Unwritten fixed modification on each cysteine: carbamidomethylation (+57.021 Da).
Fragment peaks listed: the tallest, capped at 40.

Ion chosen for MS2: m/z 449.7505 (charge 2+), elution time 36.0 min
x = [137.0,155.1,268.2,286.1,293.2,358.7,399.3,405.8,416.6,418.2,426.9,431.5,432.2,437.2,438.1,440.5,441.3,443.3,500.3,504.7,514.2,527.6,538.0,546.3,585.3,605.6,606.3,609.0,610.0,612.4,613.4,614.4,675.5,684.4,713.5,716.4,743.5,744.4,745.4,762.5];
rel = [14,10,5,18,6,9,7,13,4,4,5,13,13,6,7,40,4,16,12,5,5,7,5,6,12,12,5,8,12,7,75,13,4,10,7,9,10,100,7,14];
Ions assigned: 155.1 is y1; 286.1 is y2; 399.3 is y3; 546.3 is y4; 675.5 is y5; 500.3 is b4; 613.4 is b5; 744.4 is b6; 268.2 is y2-H2O; 585.3 is a5; 716.4 is a6; 440.5 is p-H2O++; 614.4 is b5 13C; 745.4 is b6 13C
Possible peptides:
  GR[+10.0083]EFIMK[+8.0142], probability 99%
Calculated monoisotopic mass: 897.4861 Da
Error: +0.4 ppm
Matched intensity: 59%
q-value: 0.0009
Protein: Proline--tRNA ligase (proS, A6QGG3)
Position in protein: 152-158
Species: Staphylococcus aureus
Precursor neutral mass: 897.486 Da

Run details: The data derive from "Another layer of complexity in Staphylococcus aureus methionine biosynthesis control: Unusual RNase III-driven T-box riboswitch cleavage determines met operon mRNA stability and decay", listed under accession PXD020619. In terms of species, the sample is from Staphylococcus aureus subsp. aureus str. Newman. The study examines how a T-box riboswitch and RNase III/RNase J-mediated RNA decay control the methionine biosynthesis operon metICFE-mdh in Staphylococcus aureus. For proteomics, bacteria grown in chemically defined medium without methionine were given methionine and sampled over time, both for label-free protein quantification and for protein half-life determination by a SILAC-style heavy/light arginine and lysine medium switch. Digestion protease: trypsin. Acquired with CID fragmentation. Fragment m/z values are accurate only to about 0.5.